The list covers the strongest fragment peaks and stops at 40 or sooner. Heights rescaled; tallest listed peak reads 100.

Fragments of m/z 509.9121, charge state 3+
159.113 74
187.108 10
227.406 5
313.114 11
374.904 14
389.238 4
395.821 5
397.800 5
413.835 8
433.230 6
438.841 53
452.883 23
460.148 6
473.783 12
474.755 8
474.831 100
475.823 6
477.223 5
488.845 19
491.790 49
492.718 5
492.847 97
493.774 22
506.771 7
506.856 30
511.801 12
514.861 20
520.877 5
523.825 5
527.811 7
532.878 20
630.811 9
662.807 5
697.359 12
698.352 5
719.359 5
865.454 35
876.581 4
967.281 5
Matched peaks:
389.238  y3+
697.359  y6+
865.454  y8+
433.230  y8++
187.108  b2+
662.807  y12-NH3++
159.113  a2+
Best hit: SVQSNM[Oxidation]PANGHLEK (confidence 0.90)
Modified residues: oxidation on M6; Molecular formula: C62H102N20O23S; Theoretical neutral mass: 1526.7147 Da; Precursor error: -0.2 ppm; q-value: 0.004; Species: Streptococcus pneumoniae

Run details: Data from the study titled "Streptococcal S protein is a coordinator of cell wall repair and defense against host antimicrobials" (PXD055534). The material is from Streptococcus pneumoniae D39. The sample: strain: D39; material: cell lysate; medium: C+Y medium; time: exponential phase (OD600 0.2); extract: GFP-Trap pull-down. For digestion, trypsin was used. Acquisition was done on Orbitrap Exploris 480.